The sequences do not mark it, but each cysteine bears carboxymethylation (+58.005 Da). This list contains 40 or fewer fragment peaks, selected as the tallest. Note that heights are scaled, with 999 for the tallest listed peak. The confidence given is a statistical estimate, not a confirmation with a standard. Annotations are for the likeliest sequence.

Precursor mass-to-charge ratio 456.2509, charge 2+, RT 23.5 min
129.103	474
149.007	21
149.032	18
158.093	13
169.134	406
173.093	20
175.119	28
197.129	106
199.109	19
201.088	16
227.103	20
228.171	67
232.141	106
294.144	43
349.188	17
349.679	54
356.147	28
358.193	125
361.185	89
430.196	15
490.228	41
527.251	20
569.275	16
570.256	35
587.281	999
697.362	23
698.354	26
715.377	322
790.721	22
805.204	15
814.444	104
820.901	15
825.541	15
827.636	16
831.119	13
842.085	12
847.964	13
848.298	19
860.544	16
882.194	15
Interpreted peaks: y1 175.12, y2 232.14, y3 361.19, y4 490.23, y5 587.28, y5++ 294.14, y6 715.38, y6++ 358.19, y7 814.44, b2 197.13, y1-NH3 158.09, y5-H2O 569.28, y5-NH3 570.26, y6-H2O 697.36, y6-NH3 698.35, y6-H2O++ 349.19, y6-NH3++ 349.68, a2 169.13, internal PE-CO 199.11, internal PE 227.10, internal VK 228.17, internal PEE 356.15
Proposed peptide: PVKPEEGR 99%
Molecular formula: C39H66N12O13 | Mass error: +0.0 ppm | Explained intensity: 78% | Bond coverage: 7 of 7 | Organism: Homo sapiens | Neutral mass: 910.487 Da | Termini: one end was not made by the enzyme | Residues the ladder does not order: none

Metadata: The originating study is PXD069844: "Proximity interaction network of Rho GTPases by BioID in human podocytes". The material is from Homo sapiens. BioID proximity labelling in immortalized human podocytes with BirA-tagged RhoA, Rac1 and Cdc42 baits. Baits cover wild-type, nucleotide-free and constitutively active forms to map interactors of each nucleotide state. The sample: material: immortalized podocytes, streptavidin pulldown. Protease used: trypsin. The measurements were made on Orbitrap Fusion.